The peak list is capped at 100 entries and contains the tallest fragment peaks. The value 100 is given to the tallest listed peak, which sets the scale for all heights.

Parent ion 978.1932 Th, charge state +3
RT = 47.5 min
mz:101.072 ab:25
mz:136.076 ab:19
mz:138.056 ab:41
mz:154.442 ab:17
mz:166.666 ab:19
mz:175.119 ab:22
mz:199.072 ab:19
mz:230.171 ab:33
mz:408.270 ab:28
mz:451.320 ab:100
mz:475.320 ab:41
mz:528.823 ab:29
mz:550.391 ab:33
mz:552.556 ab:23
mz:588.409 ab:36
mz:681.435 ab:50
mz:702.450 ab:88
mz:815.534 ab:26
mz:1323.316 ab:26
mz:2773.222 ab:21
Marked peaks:
- y1, 451.32
- y2, 550.39
- y3, 681.44
- b2, 475.32
- b3, 588.41
- b4, 702.45
- b5, 815.53
- immonium Q, 101.07
- immonium Y, 136.08
Possible identities: {"[TMTpro]-GIINLSTAQVEYSEDQQAMVK[TMTpro]": 0.90}
Modified residues: a TMTpro tag on the N-terminus and a TMTpro tag on K21
Theoretical neutral mass: 2931.5509 Da
Explained intensity: 60%
Backbone bonds with an ion: 7 of 20
From protein: Kinesin-like protein KIF1B (Kif1b, Q60575)
Residues: 1743-1763
Taxon: Mus musculus
Measured neutral mass: 2931.558 Da
Residues the ladder does not order: G1-I2, S6-A18

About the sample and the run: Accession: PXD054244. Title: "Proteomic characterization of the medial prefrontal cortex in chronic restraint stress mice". Source species: Mus musculus. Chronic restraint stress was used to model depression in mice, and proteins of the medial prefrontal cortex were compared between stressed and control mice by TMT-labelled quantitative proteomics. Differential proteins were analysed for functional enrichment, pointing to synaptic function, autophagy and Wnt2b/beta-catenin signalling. Sample conditions: material: medial prefrontal cortex. Protease used: trypsin. Instrument for these spectra: Orbitrap Fusion Lumos.